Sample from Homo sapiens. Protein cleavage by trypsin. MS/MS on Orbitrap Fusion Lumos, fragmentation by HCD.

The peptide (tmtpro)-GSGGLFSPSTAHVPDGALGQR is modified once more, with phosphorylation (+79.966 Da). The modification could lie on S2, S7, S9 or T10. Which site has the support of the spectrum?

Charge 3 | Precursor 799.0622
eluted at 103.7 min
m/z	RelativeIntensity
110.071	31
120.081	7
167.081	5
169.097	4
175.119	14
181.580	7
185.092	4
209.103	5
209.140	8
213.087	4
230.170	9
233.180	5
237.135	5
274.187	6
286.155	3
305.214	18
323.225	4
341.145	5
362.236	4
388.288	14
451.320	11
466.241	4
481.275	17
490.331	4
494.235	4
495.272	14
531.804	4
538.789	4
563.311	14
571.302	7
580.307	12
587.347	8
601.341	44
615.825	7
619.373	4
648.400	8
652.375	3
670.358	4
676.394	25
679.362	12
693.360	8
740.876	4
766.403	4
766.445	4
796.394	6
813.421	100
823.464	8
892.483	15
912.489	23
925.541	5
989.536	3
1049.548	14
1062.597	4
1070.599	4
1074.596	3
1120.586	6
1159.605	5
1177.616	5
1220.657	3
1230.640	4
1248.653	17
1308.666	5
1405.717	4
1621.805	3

Site assignment: S7 ((tmtpro)-GSGGLFS(ph)PSTAHVPDGALGQR). Evidence: y13 at 1308.666 and y14 at 1405.717. Fits S7. Does not fit S9. ion(s): y13 at 1308.666 and y14 at 1405.717 | fits: S7 | does not fit: T10. S7, not S2, is consistent with b4 at 563.311, b5 at 676.394 and b6 at 823.464.

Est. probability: 99%
Peak labels:
110.07	imm. H
120.08	imm. F
167.08	internal PS-H2O
175.12	y1
185.09	internal PS
209.10	internal AH
209.14	internal HV-CO
213.09	internal PD
237.14	internal HV
305.21	intact tag
341.15	internal PDGA
362.24	b1
494.24	internal PSTAH
563.31	b4
601.34	y6
648.40	a5
676.39	b5
693.36	b12-H3PO4++
766.40	p-H3PO4+++
796.39	y8-NH3
813.42	y8
823.46	b6
892.48	b7-H3PO4
912.49	y9
989.54	b8-H3PO4
1049.55	y10
1120.59	y11
1177.62	b10-H3PO4
1248.65	b11-H3PO4
1308.67	y13
1405.72	y14
1621.81	y16-H3PO4